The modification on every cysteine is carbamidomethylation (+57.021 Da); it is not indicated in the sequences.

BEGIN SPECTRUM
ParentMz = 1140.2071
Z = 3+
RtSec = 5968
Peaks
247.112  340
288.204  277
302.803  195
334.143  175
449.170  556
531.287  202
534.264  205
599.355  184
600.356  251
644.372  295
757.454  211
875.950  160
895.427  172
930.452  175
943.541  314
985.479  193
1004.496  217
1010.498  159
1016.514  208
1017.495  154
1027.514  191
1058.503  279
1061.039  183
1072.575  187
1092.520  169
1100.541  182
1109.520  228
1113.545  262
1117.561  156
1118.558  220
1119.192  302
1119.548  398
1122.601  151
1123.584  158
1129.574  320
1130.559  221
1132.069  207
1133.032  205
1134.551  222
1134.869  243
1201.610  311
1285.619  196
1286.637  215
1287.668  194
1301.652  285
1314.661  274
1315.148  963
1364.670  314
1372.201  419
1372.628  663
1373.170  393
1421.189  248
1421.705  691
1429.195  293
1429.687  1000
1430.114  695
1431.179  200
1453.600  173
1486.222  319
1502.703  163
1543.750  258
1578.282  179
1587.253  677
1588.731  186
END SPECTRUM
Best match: M[Oxidation]VSDINNGWQHLEQ[Deamidated]AEKGYEEWLLNEIR [80%]; alternatively M[Oxidation]VSDINN[Deamidated]GWQHLEQAEKGYEEWLLNEIR [5%]; alternatively something unlisted [15%]
Protein: Alpha-actinin-4 (Actn4, P57780) | Location: 380-407 | Taxon: Mus musculus | Neutral mass: 3417.599 Da
Explained peaks, taking the likeliest candidate: 247.112 b2, 288.204 y2, 334.143 b3, 449.170 b4, 531.287 y4, 644.372 y5, 757.454 y6, 943.541 y7, 1004.496 y16^2, 1061.039 y17^2, 1072.575 y8, 1129.574 y18^2, 1134.551 precursor-17^3, 1201.610 y9, 1286.637 y20^2, 1315.148 y21^2, 1364.670 y10, 1421.705 y11, 1429.195 y23^2

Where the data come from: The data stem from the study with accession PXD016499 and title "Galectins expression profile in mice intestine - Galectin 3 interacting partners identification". Source species: Mus musculus. Sample details: strain: C57BL/6; material: jejunum enterocytes. The proteins underwent trypsin digestion. Fragmentation by HCD.